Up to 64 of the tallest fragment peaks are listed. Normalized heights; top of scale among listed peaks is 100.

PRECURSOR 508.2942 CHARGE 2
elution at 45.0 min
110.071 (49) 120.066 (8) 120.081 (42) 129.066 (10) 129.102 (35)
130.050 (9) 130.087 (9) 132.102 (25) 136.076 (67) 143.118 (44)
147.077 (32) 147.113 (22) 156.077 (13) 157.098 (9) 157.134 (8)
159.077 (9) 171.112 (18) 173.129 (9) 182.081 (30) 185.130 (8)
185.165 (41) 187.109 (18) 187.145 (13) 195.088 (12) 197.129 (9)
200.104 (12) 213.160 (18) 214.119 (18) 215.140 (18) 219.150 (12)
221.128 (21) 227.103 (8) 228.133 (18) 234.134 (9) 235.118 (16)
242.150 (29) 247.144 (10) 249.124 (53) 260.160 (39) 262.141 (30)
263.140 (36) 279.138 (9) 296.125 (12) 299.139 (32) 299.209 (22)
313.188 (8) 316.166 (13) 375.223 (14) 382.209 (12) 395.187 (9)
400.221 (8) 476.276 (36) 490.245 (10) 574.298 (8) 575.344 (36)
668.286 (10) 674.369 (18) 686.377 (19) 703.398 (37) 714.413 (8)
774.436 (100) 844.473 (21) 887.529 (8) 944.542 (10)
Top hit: AGIAQVTIDK
Match confidence: firm, 99%
Mods: none | Chemical formula: C44H78N12O15 | Error: +2.8 ppm | Explained intensity: 30% | From protein: Trifunctional enzyme subunit alpha, mitochondrial (hadhaa, A7YT47) | Species: Danio rerio | Cleavage: one end was not made by the enzyme | Order not shown by the fragments: none
Labelled peaks: 129.066 (b2), 129.102 (y1-H2O), 130.087 (y1-NH3), 147.113 (y1), 242.150 (b3), 262.141 (y2), 313.188 (b4), 375.223 (y3), 400.221 (int(AQVT)), 476.276 (y4), 575.344 (y5), 686.377 (y6-NH3), 703.398 (y6), 774.436 (y7), 887.529 (y8), 944.542 (y9)

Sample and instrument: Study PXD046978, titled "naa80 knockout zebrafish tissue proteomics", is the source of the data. Sample species: Danio rerio. The sample: material: gut; genotype: wild type. Proteins were subjected to digestion with trypsin. Mass spectrometer Orbitrap Exploris 480, fragmentation HCD.